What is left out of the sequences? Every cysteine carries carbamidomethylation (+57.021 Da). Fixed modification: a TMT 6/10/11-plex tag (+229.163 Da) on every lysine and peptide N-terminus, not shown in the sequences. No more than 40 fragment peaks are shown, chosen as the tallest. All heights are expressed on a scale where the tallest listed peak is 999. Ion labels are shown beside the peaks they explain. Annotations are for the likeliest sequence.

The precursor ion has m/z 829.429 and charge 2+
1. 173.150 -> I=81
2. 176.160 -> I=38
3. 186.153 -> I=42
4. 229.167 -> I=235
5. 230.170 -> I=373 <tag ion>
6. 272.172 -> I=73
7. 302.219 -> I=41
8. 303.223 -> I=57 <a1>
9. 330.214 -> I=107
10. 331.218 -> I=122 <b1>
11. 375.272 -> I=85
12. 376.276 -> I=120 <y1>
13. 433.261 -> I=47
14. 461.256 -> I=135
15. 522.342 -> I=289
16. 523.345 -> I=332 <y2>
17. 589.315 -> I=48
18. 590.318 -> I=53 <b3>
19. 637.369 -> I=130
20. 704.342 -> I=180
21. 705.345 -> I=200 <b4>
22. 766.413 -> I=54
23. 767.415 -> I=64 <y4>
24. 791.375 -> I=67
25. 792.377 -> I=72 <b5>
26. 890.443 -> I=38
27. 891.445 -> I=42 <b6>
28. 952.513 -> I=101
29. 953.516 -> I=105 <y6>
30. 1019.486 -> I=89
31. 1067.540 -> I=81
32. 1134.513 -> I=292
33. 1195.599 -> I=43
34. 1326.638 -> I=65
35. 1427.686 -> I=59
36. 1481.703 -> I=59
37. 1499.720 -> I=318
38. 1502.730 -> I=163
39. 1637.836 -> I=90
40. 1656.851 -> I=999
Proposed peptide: TMQDSVEDFK [0.99]
Calculated monoisotopic mass: 1656.8435 Da
Intensity explained: 28%
Bond coverage: 7 of 9
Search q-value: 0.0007
From protein: Keratin, type II cytoskeletal 4 (KRT4, P19013)
Residues: 215-224
Order not shown by the fragments: M2-Q3, E7-D8

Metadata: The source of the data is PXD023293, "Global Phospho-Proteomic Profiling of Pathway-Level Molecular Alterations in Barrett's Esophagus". The sample material stems from Homo sapiens. Recorded for this sample: material: esophageal biopsy; multiplexed: Barrett's esophagus, paired adjacent normal and non-Barrett's control biopsies. The enzyme used for digestion was trypsin. The data come from Q Exactive HF-X. The software merged each recognised isotope cluster into one peak at charge 1.